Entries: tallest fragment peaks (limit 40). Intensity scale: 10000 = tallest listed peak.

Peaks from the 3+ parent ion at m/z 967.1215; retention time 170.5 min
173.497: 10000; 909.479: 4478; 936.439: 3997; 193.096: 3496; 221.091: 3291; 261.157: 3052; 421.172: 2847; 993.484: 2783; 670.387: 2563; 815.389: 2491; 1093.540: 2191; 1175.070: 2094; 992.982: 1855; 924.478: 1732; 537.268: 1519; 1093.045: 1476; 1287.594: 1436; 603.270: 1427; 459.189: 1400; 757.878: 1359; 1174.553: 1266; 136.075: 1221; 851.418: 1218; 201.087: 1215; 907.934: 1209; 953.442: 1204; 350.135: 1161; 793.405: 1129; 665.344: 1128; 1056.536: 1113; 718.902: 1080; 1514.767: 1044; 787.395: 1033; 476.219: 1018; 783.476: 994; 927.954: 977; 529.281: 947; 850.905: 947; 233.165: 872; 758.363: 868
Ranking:
- GYEAMYSLLGNAN(deam)GAVC(cam)AFPFKFENK - 0.95
Mods: deamidation on N13 and carbamidomethylation on C17
Share of listed intensity explained: 59%
Bonds covered: 16 of 25
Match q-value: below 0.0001
Protein: Macrophage mannose receptor 1 (Mrc1, Q61830)
Protein positions: 152-177
Order taken from the database: G1-Y2, S7-L8, G14-V16, C17-A18, P20-K22, F23-E24, N25-K26
Labelled peaks: {"y2": 261.157, "y4": 537.268, "y7": 909.479, "y8": 1056.536, "y10": 1287.594, "y13": 1514.767, "y13++": 757.878, "y14++": 815.389, "y15++": 850.905, "y16++": 907.934, "y17++": 936.439, "y18++": 992.982, "y20++": 1093.045, "y21++": 1174.553, "b2": 221.091, "b3": 350.135, "b4": 421.172, "a2": 193.096, "int EA": 201.087, "Y immonium": 136.075, "y18++ isotope": 993.484, "y20++ isotope": 1093.540}

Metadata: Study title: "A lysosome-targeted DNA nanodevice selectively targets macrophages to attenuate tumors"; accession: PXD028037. The sample analysed here came from Mus musculus. The sample was digested using trypsin. MS instrument: Orbitrap Fusion Lumos | fragmentation: HCD.